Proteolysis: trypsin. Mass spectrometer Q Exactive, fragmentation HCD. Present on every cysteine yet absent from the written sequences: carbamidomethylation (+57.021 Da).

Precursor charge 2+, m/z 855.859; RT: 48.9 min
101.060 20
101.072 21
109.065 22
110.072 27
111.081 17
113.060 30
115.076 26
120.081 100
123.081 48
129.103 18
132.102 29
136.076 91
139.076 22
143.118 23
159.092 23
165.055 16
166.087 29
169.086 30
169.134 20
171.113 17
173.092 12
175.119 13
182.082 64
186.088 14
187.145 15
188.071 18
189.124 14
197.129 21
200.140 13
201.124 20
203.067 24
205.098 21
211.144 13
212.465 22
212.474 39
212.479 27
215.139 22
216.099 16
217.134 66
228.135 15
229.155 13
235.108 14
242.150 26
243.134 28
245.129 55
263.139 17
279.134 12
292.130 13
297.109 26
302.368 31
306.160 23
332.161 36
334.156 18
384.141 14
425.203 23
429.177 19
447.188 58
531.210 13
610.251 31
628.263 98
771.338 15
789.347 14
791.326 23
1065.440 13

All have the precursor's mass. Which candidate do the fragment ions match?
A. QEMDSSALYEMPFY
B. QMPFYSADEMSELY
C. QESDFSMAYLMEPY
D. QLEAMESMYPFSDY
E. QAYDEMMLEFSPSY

Option D.

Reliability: 99%
Annotated peaks:
101.072	a1
120.081	immonium F
136.076	immonium Y
182.082	y1
242.150	b2
297.109	y2
332.161	int. PFS
384.141	y3
425.203	b4-17
447.188	int. PFSD
531.210	y4
610.251	y5-18
628.263	y5
771.338	b7-18
789.347	b7
791.326	y6
1065.440	b9-18